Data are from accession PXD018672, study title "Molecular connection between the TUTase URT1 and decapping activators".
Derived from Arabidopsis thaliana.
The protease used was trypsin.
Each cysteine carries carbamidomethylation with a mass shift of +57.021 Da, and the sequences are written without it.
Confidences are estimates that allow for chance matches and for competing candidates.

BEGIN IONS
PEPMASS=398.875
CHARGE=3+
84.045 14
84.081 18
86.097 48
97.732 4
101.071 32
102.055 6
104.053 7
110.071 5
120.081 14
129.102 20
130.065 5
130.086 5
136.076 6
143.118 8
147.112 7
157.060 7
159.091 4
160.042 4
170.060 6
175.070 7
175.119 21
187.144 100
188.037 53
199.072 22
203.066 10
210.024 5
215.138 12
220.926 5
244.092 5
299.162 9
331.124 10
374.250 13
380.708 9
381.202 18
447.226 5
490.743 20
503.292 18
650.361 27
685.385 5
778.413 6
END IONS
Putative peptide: TLSDQFEAKR, near certain
Mods: none
Backbone bonds with an ion: 7 of 9
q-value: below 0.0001
Measured neutral mass: 1193.603 Da
Interpreted peaks: 84.045 imm E-H2O; 84.081 imm K-NH3; 86.097 imm L/I; 101.071 imm Q; 102.055 imm E; 120.081 imm F; 175.070 int. SD-CO; 175.119 y1; 187.144 a2; 203.066 int. SD; 215.138 b2; 244.092 int. DQ; 331.124 int. SDQ; 374.250 y3; 380.708 y6-H2O^2; 381.202 y6-NH3^2; 447.226 y7^2; 490.743 y8^2; 503.292 y4; 650.361 y5; 778.413 y6